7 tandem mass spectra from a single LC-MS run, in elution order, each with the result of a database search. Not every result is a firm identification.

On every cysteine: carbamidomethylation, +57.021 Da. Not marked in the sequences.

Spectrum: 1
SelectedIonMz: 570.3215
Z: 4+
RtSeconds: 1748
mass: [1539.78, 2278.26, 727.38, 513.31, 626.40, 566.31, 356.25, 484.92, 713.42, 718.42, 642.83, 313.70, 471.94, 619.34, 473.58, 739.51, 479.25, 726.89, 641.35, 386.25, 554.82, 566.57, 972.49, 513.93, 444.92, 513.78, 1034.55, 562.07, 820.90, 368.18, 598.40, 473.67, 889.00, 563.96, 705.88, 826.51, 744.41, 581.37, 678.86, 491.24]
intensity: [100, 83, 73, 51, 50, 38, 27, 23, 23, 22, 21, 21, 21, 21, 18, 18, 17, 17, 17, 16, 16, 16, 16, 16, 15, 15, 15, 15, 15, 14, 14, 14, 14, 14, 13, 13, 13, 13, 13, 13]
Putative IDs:
  KDEKPLILVTN(+0.98)DDGILAPGIR [tentative]
Marked peaks:
mz,ion
313.70,y6++
513.31,y5
513.78,y10++
513.93,b14+++
626.40,y6
1539.78,b14
2278.26,p

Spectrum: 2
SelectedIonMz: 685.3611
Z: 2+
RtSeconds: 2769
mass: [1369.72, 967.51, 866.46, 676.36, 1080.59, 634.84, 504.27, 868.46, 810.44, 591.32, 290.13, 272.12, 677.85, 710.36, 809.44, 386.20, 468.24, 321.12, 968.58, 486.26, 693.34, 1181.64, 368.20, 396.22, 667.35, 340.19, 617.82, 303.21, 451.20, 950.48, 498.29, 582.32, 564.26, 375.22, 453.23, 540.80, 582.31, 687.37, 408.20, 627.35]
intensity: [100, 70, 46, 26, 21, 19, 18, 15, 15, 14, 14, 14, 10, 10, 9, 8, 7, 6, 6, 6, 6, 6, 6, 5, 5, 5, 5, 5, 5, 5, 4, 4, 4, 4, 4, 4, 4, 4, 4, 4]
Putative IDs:
  TSTITGVEMFRK [firm]
Marked peaks:
mz,ion
272.12,b3-H2O
290.13,b3
303.21,y2
396.22,y6-H2O++
486.26,b5-H2O
504.27,b5
540.80,y9++
564.26,int. EMFR
582.31,y10-H2O++
591.32,y10++
634.84,y11++
676.36,p-H2O++
693.34,y5-NH3
710.36,y5
809.44,y6
866.46,y7
950.48,y8-NH3
967.51,y8
1080.59,y9
1181.64,y10
1369.72,p

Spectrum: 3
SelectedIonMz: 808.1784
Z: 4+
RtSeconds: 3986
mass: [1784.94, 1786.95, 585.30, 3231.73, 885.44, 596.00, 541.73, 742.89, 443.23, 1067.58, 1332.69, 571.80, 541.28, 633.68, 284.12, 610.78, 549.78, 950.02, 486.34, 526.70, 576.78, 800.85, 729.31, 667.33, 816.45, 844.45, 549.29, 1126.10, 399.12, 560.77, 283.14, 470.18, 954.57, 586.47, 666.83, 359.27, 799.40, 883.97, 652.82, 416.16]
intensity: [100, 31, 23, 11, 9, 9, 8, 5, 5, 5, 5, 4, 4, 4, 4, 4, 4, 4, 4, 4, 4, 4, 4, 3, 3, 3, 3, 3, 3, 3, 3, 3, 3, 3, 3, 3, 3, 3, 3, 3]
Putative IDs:
  VRLTN(+0.98)GNEVNAYIPGEGHNLQEHSIVLVR [fair]
  VRLTNGN(+0.98)EVNAYIPGEGHNLQEHSIVLVR [speculative]
These differ only in where the modification sits.
Marked peaks for the leading candidate:
mz,ion
443.23,b8++
486.34,y4
549.78,b10++
576.78,b11-NH3++
585.30,b11++
666.83,b12++
667.33,b12++ iso1
844.45,y15++
883.97,y16-H2O++
885.44,b8
1784.94,y16

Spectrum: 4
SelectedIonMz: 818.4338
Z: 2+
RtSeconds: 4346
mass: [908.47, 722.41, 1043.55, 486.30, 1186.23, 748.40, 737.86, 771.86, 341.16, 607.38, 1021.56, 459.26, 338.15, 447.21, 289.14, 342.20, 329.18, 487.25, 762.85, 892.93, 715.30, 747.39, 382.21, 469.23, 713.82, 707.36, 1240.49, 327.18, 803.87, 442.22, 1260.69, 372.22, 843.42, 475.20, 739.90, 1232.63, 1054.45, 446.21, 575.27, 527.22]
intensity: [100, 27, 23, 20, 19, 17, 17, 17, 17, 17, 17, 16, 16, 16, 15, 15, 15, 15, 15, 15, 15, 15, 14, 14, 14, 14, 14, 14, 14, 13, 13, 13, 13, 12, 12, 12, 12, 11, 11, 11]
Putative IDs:
  AALGSSQLN(+0.98)ADFSLIK [good]
Marked peaks:
mz,ion
382.21,b5-H2O
469.23,b6-H2O
487.25,b6
607.38,y5
722.41,y6
747.39,y14++
843.42,b9
908.47,y8
1021.56,y9

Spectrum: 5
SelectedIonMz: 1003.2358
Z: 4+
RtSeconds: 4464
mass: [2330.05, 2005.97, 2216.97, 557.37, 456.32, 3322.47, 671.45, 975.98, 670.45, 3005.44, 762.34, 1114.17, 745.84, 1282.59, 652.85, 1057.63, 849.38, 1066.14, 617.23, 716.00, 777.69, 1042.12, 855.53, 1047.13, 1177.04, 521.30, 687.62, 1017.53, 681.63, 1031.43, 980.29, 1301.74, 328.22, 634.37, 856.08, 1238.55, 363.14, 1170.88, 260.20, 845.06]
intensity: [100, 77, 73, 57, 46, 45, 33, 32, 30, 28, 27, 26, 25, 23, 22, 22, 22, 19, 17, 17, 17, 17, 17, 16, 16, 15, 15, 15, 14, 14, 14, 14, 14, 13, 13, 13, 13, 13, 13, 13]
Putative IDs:
  GVPNIVHGVNHNEYDPDENDIFSAASCTTNAITPVLK picked at isotope +1 [tentative]
Marked peaks:
mz,ion
260.20,y2
456.32,y4
557.37,y5
652.85,y12++
670.45,y6
671.45,y6 iso1
855.53,y8
1057.63,y10
1238.55,b22++
2005.97,y19-NH3
3322.47,b31-NH3

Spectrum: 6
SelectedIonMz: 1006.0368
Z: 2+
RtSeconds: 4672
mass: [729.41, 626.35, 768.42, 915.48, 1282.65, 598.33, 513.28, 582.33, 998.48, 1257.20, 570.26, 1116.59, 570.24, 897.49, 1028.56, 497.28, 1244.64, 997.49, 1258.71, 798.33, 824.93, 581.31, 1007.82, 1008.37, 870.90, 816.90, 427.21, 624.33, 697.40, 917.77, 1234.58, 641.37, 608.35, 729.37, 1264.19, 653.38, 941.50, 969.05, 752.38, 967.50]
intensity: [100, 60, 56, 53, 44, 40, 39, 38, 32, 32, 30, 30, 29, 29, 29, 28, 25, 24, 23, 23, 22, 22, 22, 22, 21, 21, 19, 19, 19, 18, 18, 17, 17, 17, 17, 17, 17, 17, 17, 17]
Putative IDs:
  GEAVGVIAAQSIGEPGTQLTL [good]
Marked peaks:
mz,ion
513.28,b6
608.35,b7-H2O
626.35,b7
697.40,b8
729.41,y7
768.42,b9
915.48,y9
1028.56,y10
1282.65,b14

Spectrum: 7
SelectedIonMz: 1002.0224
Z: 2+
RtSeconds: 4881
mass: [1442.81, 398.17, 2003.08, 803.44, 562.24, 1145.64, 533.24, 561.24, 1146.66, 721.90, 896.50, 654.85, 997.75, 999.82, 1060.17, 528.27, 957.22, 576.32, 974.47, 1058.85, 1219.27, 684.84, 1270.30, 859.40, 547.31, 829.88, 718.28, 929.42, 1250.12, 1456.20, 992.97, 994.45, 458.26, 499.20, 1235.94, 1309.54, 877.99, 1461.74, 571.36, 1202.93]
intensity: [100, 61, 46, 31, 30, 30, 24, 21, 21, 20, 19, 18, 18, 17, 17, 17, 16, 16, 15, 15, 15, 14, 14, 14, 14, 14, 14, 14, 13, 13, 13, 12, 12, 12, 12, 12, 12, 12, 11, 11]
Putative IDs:
  SYFYPSIN(+0.98)GSLILSEALK [tentative]
Marked peaks:
mz,ion
398.17,b3
547.31,y5
803.44,y15++
1145.64,y11
1442.81,y14

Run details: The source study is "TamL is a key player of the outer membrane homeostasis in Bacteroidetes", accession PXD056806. Material from Flavobacterium johnsoniae was analysed. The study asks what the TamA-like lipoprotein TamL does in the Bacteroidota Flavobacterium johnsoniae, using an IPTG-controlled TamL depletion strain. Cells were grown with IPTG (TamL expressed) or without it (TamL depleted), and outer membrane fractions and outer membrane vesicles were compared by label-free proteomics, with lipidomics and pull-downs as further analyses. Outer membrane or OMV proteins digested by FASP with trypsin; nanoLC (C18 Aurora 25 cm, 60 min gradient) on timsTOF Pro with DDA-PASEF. Recorded for this sample: medium: CYE medium. Digest: trypsin. MS/MS acquired on timsTOF Pro.